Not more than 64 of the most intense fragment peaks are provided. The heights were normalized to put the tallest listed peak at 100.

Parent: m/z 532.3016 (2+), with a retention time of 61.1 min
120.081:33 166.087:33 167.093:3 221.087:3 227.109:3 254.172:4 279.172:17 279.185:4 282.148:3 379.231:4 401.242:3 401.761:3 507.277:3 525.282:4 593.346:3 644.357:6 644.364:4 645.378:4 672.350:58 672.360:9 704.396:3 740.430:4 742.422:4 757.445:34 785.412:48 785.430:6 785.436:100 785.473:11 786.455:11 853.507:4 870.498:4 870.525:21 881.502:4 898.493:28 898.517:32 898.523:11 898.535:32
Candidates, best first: {"RPPSSFLLF": 0.98}
Precursor mass error: +2.3 ppm | Bonds covered: 4 of 8
Peak labels: immonium F 120.081 | y1 166.087 | y2 279.172 | int(PPS) 282.148 | b5-H2O 507.277 | b5 525.282 | a6 644.357 | b6 672.350 | b7 785.430 | a8 870.525 | b8-NH3 881.502 | b8 898.517

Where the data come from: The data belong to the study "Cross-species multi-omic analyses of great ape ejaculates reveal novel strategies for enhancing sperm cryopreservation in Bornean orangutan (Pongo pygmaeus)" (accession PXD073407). The study covers Pan troglodytes and Pongo pygmaeus. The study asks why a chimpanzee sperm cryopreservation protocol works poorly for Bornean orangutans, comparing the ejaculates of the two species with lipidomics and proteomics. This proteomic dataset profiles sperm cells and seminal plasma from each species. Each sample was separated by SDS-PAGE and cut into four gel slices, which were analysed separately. Experimental condition: material: sperm cells. Enzyme: trypsin. Measurements were performed with Orbitrap Fusion as the instrument.